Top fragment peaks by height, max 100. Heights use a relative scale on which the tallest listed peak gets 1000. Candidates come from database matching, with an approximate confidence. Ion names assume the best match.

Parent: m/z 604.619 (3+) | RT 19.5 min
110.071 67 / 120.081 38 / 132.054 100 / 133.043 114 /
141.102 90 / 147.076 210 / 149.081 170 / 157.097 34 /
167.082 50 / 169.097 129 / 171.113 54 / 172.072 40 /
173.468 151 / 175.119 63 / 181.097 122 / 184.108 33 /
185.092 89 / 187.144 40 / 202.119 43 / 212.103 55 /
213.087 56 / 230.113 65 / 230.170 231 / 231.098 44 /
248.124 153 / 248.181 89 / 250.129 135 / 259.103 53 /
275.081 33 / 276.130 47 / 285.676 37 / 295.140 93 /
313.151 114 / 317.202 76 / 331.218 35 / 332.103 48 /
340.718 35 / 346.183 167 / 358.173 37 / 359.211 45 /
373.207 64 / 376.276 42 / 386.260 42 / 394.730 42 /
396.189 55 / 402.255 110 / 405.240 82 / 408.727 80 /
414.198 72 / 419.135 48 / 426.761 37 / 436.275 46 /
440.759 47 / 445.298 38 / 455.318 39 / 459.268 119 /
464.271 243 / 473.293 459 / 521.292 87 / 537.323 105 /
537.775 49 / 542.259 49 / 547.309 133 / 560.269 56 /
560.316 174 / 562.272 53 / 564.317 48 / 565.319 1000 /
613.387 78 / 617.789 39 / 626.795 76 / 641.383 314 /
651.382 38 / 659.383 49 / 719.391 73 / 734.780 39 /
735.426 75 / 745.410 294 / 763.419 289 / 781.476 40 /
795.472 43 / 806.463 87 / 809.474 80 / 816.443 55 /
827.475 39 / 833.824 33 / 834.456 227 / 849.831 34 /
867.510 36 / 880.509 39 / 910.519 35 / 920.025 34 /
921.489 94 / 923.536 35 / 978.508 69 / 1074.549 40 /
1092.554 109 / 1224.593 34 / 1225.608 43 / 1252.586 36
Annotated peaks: y1+ at 147.076, y2+ at 248.124, y5+ at 560.269, b1+ at 317.202, b2+ at 464.271, b3+ at 565.319, b5+ at 763.419, b6+ at 834.456, b7+ at 921.489, b8+ at 978.508, b9+ at 1092.554, b10+ at 1252.586, y2-H2O+ at 230.113, y2-NH3+ at 231.098, y3-H2O+ at 358.173, y5-H2O+ at 542.259, b3-H2O+ at 547.309, b5-H2O+ at 745.410, b6-H2O+ at 816.443, b9-H2O+ at 1074.549, a2+ at 436.275, a3+ at 537.323, a5+ at 735.426, a6+ at 806.463, a10+ at 1224.593, internal-SGN at 259.103, internal-PSQ-H2O at 295.140, internal-PSQ at 313.151, internal-GNC(+57.02) at 332.103, internal-PSQT at 414.198, internal-SGNC(+57.02) at 419.135, F immonium at 120.081, C(cam) immonium at 133.043, whole tag at 230.170
Putative peptide: (+229.16)-SFTPTASGNC(+57.02)PSQTQ
Match probability: 99%
Mods: a TMT 6/10/11-plex tag on the N-terminus and carbamidomethylation on C10
Formula: C72[13C]4H119N20[15N]O28S
Intensity explained: 48%
Protein match: Glucoamylase (CTHT_0002240, G0RZA2)
Species: Chaetomium thermophilum
Neutral mass: 1810.835 Da
Termini: one end was not made by the enzyme

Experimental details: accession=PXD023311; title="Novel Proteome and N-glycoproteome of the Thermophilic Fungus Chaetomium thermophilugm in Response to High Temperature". Source species: Thermochaetoides thermophila. Conditions of this sample: strain: CGMCC 3.17990; material: mycelium; medium: CCM medium; time: 3 days growth; temperature: 30, 50 and 55 °C mixed in one TMT set; fraction: 4. The digesting enzyme was trypsin. Instrument used: Q Exactive Plus. Fragmentation used: HCD.